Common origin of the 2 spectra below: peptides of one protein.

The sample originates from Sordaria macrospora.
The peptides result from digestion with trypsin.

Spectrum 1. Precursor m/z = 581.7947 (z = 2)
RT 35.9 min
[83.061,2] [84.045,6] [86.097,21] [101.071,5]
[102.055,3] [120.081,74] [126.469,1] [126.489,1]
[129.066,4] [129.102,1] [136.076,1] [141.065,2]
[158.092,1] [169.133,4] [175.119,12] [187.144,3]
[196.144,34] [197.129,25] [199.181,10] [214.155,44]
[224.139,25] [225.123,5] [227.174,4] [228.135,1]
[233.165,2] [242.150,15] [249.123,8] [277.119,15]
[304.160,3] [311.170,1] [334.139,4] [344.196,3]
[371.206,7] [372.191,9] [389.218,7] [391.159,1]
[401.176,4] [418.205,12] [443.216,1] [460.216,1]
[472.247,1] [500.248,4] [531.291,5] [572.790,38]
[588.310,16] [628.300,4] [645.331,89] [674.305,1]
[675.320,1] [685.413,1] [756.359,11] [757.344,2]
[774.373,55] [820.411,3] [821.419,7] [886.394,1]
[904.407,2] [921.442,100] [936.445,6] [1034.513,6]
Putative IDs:
1) QLFEGGLNER	confident, 99%
Ions assigned:
[83.061,2](unknown) [84.045,6](immonium E-18) [86.097,21](immonium L/I) [101.071,5](a1)
[102.055,3](immonium E) [120.081,74](immonium F) [126.469,1](unknown) [126.489,1](unknown)
[129.066,4](unknown) [129.102,1](unknown) [136.076,1](unknown) [141.065,2](unknown)
[158.092,1](y1-17) [169.133,4](unknown) [175.119,12](y1) [187.144,3](unknown)
[196.144,34](unknown) [197.129,25](unknown) [199.181,10](unknown) [214.155,44](a2)
[224.139,25](b2-18) [225.123,5](b2-17) [227.174,4](unknown) [228.135,1](internal-LN)
[233.165,2](unknown) [242.150,15](b2) [249.123,8](internal-FE-28) [277.119,15](internal-FE)
[304.160,3](y2) [311.170,1](unknown) [334.139,4](internal-FEG) [344.196,3](unknown)
[371.206,7](b3-18) [372.191,9](b3-17) [389.218,7](b3) [391.159,1](internal-FEGG)
[401.176,4](y3-17) [418.205,12](y3) [443.216,1](unknown) [460.216,1](unknown)
[472.247,1](unknown) [500.248,4](b4-18) [531.291,5](y4) [572.790,38](p-18^2)
[588.310,16](y5) [628.300,4](y6-17) [645.331,89](y6) [674.305,1](unknown)
[675.320,1](unknown) [685.413,1](unknown) [756.359,11](y7-18) [757.344,2](y7-17)
[774.373,55](y7) [820.411,3](unknown) [821.419,7](unknown) [886.394,1](unknown)
[904.407,2](unknown) [921.442,100](y8) [936.445,6](unknown) [1034.513,6](unknown)

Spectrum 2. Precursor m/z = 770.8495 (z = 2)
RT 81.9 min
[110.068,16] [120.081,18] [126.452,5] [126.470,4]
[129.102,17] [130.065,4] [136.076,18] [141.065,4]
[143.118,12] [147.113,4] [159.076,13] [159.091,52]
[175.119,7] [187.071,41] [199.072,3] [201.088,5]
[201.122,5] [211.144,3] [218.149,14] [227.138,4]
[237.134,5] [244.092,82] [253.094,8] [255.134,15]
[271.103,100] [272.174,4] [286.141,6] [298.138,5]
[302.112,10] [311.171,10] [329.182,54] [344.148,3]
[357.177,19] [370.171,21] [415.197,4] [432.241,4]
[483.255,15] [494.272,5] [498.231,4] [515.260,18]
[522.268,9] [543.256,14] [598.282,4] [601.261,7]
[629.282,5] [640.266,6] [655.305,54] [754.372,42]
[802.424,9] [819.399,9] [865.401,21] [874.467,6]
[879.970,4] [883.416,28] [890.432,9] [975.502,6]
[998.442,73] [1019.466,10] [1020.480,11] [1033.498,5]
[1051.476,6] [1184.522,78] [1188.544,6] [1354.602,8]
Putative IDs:
1) GEGLWDEVGDLVHD	confident, 99%
Ions assigned:
[110.068,16](unknown) [120.081,18](unknown) [126.452,5](unknown) [126.470,4](unknown)
[129.102,17](unknown) [130.065,4](unknown) [136.076,18](unknown) [141.065,4](unknown)
[143.118,12](unknown) [147.113,4](unknown) [159.076,13](a2) [159.091,52](immonium W)
[175.119,7](unknown) [187.071,41](b2) [199.072,3](unknown) [201.088,5](unknown)
[201.122,5](unknown) [211.144,3](unknown) [218.149,14](unknown) [227.138,4](unknown)
[237.134,5](internal-VH) [244.092,82](b3) [253.094,8](y2-18) [255.134,15](unknown)
[271.103,100](y2) [272.174,4](unknown) [286.141,6](internal-EVG) [298.138,5](unknown)
[302.112,10](internal-WD) [311.171,10](unknown) [329.182,54](a4) [344.148,3](unknown)
[357.177,19](b4) [370.171,21](y3) [415.197,4](internal-LWD) [432.241,4](unknown)
[483.255,15](y4) [494.272,5](unknown) [498.231,4](unknown) [515.260,18](a5)
[522.268,9](unknown) [543.256,14](b5) [598.282,4](y5) [601.261,7](unknown)
[629.282,5](unknown) [640.266,6](b6-18) [655.305,54](y6) [754.372,42](y7)
[802.424,9](unknown) [819.399,9](unknown) [865.401,21](y8-18) [874.467,6](unknown)
[879.970,4](unknown) [883.416,28](y8) [890.432,9](unknown) [975.502,6](unknown)
[998.442,73](y9) [1019.466,10](unknown) [1020.480,11](unknown) [1033.498,5](unknown)
[1051.476,6](unknown) [1184.522,78](y10) [1188.544,6](unknown) [1354.602,8](unknown)

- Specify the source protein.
  Serine hydrolase domain-containing protein (SMACR_03778, A0A8S8ZE55).

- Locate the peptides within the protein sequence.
  GEGLWDEVGDLVHD (199-212), QLFEGGLNER (267-276).

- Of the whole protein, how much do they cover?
  The sequence coverage is 24 of 317 residues, equal to 8%.